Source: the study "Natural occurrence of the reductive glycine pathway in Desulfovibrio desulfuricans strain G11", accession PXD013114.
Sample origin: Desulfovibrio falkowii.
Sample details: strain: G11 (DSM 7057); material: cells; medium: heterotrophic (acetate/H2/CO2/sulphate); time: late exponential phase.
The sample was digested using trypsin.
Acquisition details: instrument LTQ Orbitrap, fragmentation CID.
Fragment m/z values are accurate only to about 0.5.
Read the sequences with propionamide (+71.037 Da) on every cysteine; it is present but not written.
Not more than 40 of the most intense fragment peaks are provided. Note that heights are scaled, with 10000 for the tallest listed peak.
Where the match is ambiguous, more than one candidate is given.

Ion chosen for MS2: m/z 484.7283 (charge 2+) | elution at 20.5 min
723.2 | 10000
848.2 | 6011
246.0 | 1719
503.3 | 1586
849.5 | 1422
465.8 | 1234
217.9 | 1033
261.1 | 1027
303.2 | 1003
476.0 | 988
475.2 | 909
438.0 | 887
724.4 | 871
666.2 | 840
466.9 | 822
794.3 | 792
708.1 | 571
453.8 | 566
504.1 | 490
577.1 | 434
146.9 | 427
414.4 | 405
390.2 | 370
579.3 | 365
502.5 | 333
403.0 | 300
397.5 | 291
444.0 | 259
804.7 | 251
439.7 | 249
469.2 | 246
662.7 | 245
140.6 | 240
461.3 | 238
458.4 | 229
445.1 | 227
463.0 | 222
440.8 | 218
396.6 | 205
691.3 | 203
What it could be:
1. CAGYLEGGK (99%)
Mods: only the fixed ones
Elemental formula: C41H65N11O14S
Matched intensity: 54%
Bond coverage: 5 of 8
Organism: Bos taurus
Neutral mass: 967.442 Da
Assignments:
a2	217.9
b2	246.0
y3	261.1
b3	303.2
y4	390.2
a4	438.0
y5	503.3
y5 iso1	504.1
b5	579.3
y6	666.2
b6	708.1
y7	723.2
y7 iso1	724.4